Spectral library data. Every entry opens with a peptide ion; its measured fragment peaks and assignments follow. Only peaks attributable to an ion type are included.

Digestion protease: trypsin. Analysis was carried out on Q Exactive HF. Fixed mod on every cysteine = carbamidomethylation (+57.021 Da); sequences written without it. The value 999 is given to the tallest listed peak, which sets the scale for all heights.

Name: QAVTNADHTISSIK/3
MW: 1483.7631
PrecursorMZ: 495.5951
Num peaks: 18
110.071 610 imm H
129.102 885 y1-H2O
130.086 788 y1-NH3
147.113 999 y1
172.107 139 a2
182.092 206 b2-H2O
183.077 139 b2-NH3
200.104 139 b2
260.196 127 y2
383.191 245 b4-NH3
434.260 173 y4
460.714 212 b9-H2O²⁺
486.258 120 y9²⁺
593.807 201 y11²⁺
604.294 322 b12-H2O²⁺
648.402 114 y6
682.313 191 b7-H2O
785.447 121 y7
Match probability: 0.99